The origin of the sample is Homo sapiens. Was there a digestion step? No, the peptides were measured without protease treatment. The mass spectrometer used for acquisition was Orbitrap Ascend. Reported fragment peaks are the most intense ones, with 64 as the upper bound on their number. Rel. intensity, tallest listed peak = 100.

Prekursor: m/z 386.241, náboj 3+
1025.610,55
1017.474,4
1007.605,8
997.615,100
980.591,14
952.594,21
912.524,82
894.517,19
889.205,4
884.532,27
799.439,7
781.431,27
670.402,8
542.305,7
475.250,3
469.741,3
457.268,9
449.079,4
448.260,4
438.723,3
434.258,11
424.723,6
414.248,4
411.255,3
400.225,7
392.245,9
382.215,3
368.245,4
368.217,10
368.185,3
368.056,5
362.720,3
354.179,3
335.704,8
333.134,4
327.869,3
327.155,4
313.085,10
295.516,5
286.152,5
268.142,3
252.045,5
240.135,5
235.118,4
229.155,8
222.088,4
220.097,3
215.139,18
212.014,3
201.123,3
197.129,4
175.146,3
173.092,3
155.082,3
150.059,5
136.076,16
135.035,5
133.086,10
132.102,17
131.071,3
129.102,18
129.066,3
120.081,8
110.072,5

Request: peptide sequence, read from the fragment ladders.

A precursor at m/z 386.241 with charge 3+ means a neutral mass of 1155.701 Da.

The b series goes from the N-terminus, and its starting value is a proton (1.007):
b2 286.152: +285.145 = tentatively E + R, or V + W, order unknown
b3 414.248: +128.096 = K
b4 542.305: +128.057 = Q
b5 670.402: +128.097 = K
b6 799.439: +129.037 = E
b7 912.524: +113.085 = L/I
b8 1025.610: +113.086 = L/I
MH+ minus water minus the last b ion: 113.09 = L/I

Reading, N- to C-terminus: (285.145 Da)KQKELLL (unresolved stretches are given as masses). Leu and Ile weigh the same, so both are written L.

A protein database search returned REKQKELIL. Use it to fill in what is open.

Gap 285.145 -> RE (285.144)
Total: 1155.698 Da calculated, 1155.701 Da from the precursor.

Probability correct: 98%
Peak identities: 132.102 -> y1 | 268.142 -> b2-H2O | 286.152 -> b2 | 335.704 -> b5²⁺ | 400.225 -> b6²⁺ | 414.248 -> b3 | 448.260 -> b7-NH3²⁺ | 542.305 -> b4 | 670.402 -> b5 | 781.431 -> b6-H2O | 799.439 -> b6 | 884.532 -> a7 | 894.517 -> b7-H2O | 912.524 -> b7 | 997.615 -> a8 | 1007.605 -> b8-H2O | 1025.610 -> b8